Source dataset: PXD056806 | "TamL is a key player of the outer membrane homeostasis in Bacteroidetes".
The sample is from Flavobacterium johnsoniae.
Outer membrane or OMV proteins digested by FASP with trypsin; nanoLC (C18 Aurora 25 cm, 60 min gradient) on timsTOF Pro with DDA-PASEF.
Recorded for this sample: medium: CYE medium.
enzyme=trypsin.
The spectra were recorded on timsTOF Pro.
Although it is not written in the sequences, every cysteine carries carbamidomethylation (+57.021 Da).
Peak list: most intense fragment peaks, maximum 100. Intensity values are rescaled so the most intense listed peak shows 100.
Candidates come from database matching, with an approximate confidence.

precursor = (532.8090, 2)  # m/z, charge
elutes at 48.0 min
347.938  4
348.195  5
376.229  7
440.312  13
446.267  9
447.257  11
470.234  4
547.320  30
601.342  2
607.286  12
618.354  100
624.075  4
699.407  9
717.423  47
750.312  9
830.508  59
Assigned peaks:
446.267: y4+
547.320: y5+ +T
618.354: y6+ +A
717.423: y7+ +V
830.508: y8+ +L
348.195: b3+ +AYL
447.257: b4+ +V
699.407: y7-H2O+
601.342: b6-H2O+
Hits:
- AYLVATSIAR: 99%
Monoisotopic mass: 1063.6026 Da
Precursor mass error: +0.8 ppm
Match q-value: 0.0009
Protein: Small ribosomal subunit protein uS3 (rpsC, A5FMZ4)
Measured neutral mass: 1063.603 Da
Specificity: one end was not made by the enzyme
Order not shown by the fragments: A1-Y2, S7-R10